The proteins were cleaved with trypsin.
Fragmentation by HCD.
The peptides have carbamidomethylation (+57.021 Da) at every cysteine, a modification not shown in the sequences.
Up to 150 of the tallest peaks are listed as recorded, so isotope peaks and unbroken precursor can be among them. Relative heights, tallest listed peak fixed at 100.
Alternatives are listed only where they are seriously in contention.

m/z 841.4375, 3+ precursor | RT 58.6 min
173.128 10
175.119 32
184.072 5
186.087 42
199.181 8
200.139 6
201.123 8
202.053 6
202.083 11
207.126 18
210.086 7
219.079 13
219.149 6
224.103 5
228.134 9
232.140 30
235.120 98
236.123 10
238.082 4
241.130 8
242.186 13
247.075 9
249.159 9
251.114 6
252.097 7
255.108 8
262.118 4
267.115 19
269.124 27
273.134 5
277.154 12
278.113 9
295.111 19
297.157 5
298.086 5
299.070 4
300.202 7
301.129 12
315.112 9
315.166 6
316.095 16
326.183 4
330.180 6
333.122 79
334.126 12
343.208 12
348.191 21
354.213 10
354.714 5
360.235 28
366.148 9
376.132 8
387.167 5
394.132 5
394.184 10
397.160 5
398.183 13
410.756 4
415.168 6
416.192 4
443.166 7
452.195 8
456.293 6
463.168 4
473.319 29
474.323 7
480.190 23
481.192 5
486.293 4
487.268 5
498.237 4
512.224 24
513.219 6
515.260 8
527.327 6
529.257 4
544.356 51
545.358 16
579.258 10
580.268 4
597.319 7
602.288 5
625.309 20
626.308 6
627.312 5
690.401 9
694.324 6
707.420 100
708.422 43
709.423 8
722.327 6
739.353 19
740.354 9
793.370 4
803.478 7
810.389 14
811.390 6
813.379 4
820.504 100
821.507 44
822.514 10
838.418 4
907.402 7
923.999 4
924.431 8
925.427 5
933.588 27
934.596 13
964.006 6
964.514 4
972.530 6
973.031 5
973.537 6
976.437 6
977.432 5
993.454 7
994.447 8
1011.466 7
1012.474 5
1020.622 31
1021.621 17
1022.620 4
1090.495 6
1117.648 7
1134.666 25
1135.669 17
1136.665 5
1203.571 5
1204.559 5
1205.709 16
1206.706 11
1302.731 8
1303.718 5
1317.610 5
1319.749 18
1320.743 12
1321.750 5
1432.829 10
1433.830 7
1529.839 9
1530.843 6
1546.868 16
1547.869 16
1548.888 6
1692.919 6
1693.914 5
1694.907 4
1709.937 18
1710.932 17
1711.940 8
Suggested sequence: NAM[Oxidation]FVPHYNLNANSIIYALKGR - 50%; alternatively NAM[Oxidation]FVPHYNLNANSILYALKGR - 50%
These differ only by I and L, which have the same mass.
Precursor neutral mass: 2521.291 Da
What each peak is (top candidate): internal-SI-28 = 173.13; y1 = 175.12; internal-NS-18 = 184.07; b2 = 186.09; internal-NL-28 = 200.14; internal-SI = 201.12; internal-NS = 202.08; internal-PH-28 = 207.13; internal-AM[Oxidation] = 219.08; internal-NL = 228.13; y2 = 232.14; internal-PH = 235.12; internal-PH isotope = 236.12; internal-LK = 242.19; internal-IY-28 = 249.16; internal-M[Oxidation]F-28 = 267.12; b3-64 = 269.12; internal-HY-28 = 273.13; internal-IY = 277.15; internal-YN = 278.11; internal-M[Oxidation]F = 295.11; internal-NSI-18 = 297.16; internal-HY = 301.13; b3-18 = 315.11; internal-NSI = 315.17; b3-17 = 316.10; b3 = 333.12; b3 isotope = 334.13; y3-17 = 343.21; internal-IYA = 348.19; y6(2+) = 354.21; y6(2+) isotope = 354.71; y3 = 360.24; internal-AM[Oxidation]F = 366.15; b7-18(2+) = 398.18; y7(2+) = 410.76; b4-64 = 416.19; a4 = 452.20; y4-17 = 456.29; b4-17 = 463.17; y4 = 473.32; y4 isotope = 474.32; b4 = 480.19; b4 isotope = 481.19; internal-PHYN = 512.22; b5-64 = 515.26; y5-17 = 527.33; y5 = 544.36; y5 isotope = 545.36; b5 = 579.26; b10(2+) = 602.29; internal-PHYNL = 625.31; internal-PHYNL isotope = 626.31; internal-PHYNL 2nd isotope = 627.31; y6-17 = 690.40; y6 = 707.42; y6 isotope = 708.42; y6 2nd isotope = 709.42; internal-PHYNLN = 739.35; internal-PHYNLN isotope = 740.35; y7-17 = 803.48; b7 = 813.38; y7 = 820.50; y7 isotope = 821.51; y7 2nd isotope = 822.51; y16(2+) = 924.00; y8 = 933.59; y8 isotope = 934.60; y17-17(2+) = 964.01; y17-17(2+) isotope = 964.51; y17(2+) = 972.53; y17(2+) isotope = 973.03; y17(2+) 2nd isotope = 973.54; b8 = 976.44; y9 = 1020.62; y9 isotope = 1021.62; y9 2nd isotope = 1022.62; y10-17 = 1117.65; y10 = 1134.67; y10 isotope = 1135.67; y10 2nd isotope = 1136.67; b10 = 1203.57; y11 = 1205.71; y11 isotope = 1206.71; b11 = 1317.61; y12 = 1319.75; y12 isotope = 1320.74; y12 2nd isotope = 1321.75; y13 = 1432.83; y13 isotope = 1433.83; y14-17 = 1529.84; y14-17 isotope = 1530.84; y14 = 1546.87; y14 isotope = 1547.87; y15-17 = 1692.92; y15-17 isotope = 1693.91; y15-17 2nd isotope = 1694.91; y15 = 1709.94; y15 isotope = 1710.93; y15 2nd isotope = 1711.94